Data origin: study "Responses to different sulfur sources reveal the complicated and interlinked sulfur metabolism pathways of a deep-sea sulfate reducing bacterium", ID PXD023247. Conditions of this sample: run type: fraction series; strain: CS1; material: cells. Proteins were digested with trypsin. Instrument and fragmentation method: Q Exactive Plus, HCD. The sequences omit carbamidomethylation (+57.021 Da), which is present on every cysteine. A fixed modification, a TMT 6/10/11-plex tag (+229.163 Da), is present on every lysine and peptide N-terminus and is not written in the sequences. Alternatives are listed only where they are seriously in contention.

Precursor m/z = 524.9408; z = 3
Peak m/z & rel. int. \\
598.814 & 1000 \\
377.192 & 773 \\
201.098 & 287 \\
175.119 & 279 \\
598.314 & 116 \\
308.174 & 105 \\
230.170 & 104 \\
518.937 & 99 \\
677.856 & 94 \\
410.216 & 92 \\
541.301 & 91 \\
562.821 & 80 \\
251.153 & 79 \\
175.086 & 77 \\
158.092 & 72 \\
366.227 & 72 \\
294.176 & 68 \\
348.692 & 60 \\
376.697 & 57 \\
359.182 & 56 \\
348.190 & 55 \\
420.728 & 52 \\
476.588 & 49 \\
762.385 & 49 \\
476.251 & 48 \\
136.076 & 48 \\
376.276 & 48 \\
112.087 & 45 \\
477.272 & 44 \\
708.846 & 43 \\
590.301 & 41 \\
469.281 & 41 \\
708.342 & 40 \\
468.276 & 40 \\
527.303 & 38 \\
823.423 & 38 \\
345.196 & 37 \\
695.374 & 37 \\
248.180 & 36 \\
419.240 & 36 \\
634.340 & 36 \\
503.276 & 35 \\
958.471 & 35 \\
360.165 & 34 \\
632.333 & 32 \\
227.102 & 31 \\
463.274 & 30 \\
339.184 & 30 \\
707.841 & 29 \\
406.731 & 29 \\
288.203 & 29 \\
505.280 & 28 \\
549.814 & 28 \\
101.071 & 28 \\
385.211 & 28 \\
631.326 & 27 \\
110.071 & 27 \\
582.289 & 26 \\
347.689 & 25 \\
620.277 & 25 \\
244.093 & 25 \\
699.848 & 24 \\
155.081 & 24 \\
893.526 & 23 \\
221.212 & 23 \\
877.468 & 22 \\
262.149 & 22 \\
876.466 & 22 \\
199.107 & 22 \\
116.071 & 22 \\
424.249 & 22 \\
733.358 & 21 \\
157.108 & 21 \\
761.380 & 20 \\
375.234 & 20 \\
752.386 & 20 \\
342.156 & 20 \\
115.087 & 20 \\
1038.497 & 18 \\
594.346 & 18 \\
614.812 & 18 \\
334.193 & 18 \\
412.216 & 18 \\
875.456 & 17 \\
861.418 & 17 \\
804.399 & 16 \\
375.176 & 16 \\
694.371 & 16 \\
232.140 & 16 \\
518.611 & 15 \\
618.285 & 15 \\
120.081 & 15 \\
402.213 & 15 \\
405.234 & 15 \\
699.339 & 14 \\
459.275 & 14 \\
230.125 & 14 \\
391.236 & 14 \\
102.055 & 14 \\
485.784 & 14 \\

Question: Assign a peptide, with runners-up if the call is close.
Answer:
  DRNPGALQDW[Oxidation]R - fairly high, 90%

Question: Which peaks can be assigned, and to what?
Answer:
175.119  y1 +R
377.192  y2 +W[Oxidation]
620.277  y4 +QD
733.358  y5 +L
804.399  y6 +A
861.418  y7 +G
958.471  y8 +P
614.812  y10(2+) +RN
345.196  b1 +D
251.153  b2(2+) +R
308.174  b3(2+) +N
385.211  b5(2+) +PG
420.728  b6(2+) +A
477.272  b7(2+) +L
541.301  b8(2+) +Q
598.814  b9(2+) +D
699.848  b10(2+) +W[Oxidation]
157.108  y1-H2O
158.092  y1-NH3
359.182  y2-H2O
360.165  y2-NH3
598.314  b3-NH3
348.190  b4-NH3(2+)
752.386  b5-NH3
376.697  b5-NH3(2+)
823.423  b6-NH3
412.216  b6-NH3(2+)
590.301  b9-NH3(2+)
518.937  prec-H2O(3+)
155.081  internal PG
244.093  internal QD
582.289  internal PGALQD
101.071  imm Q
112.087  imm R-NH3
230.170  intact tag

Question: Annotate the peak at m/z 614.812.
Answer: m/z 614.812 is assigned as y10(2+), that is, the last 10 residues (RNPGALQDWR), charge 2+.